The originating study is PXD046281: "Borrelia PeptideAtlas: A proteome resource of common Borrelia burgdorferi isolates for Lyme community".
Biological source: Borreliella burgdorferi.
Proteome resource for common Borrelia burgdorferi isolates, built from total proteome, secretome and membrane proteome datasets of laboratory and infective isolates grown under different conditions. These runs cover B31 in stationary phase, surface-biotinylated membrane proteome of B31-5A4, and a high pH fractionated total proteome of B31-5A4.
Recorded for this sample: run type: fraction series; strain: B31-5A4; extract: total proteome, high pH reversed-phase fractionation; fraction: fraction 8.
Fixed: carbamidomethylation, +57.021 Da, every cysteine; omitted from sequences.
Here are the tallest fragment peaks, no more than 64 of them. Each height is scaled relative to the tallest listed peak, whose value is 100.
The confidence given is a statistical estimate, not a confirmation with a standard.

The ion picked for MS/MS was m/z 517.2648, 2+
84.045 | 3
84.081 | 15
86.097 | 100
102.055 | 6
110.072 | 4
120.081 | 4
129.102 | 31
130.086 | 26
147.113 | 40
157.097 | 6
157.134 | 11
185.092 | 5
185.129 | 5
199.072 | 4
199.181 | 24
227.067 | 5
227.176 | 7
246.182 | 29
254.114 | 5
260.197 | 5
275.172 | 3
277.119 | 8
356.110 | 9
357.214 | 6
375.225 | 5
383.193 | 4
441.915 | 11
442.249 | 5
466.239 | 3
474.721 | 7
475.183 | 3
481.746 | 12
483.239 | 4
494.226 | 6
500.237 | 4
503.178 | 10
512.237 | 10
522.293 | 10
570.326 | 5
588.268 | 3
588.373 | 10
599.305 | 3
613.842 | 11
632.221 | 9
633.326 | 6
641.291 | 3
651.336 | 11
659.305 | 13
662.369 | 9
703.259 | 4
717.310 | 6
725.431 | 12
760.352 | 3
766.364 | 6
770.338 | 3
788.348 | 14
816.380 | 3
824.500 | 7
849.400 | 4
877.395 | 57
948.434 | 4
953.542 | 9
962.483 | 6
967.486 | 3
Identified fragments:
147.11	y1 +K
375.23	y3 +LN(+0.98)
522.29	y4 +F
199.07	b2 +(-18.01)-ES
512.24	b5 +EIA
659.31	b6 +F
129.10	y1-H2O
130.09	y1-NH3
357.21	y3-H2O
494.23	b5-H2O
641.29	b6-H2O
84.05	a1
84.08	immonium K-NH3
86.10	immonium L/I
102.06	immonium E
120.08	immonium F
Candidate: (-18.01)-ESEIAFLN(+0.98)K (almost certain, 99%)
Matched intensity: 41%
Bond coverage: 4 of 8